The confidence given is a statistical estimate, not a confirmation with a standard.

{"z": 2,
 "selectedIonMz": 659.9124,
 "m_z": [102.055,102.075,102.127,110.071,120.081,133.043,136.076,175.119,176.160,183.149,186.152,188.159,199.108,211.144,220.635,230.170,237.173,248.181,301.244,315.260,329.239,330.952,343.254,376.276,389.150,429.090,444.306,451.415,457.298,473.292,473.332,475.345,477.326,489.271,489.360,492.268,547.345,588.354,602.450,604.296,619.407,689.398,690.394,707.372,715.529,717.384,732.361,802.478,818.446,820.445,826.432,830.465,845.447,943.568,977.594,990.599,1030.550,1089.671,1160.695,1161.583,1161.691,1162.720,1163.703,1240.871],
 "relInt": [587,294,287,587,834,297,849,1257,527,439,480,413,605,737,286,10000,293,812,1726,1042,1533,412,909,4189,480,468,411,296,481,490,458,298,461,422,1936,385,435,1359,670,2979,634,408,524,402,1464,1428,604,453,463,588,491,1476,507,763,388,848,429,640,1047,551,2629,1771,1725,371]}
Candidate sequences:
* (+229.16)-VC(+57.02)DLLLK(+229.16) [secure, 99%]
Chemical formula: C54[13C]8H109N11[15N]2O15S | Calculated monoisotopic mass: 1317.8096 Da | Mass error: +0.5 ppm | Matched intensity: 46% | Bonds covered: 6 of 6 | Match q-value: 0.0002 | Measured neutral mass: 1317.810 Da
Peak assignments:
intact tag	230.17
y1	376.28
b3	604.30
y2	489.36
a1	301.24
b1	329.24
b5	830.47
y4	715.53
b4	717.38
y3	602.45
int C(+57.02)DL	389.15
b2	489.27
immonium C(cam)	133.04

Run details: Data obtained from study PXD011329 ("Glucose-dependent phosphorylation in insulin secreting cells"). In terms of species, the sample is from Rattus norvegicus. The peptides come from proteins digested with trypsin. Instrument | LTQ Orbitrap Elite.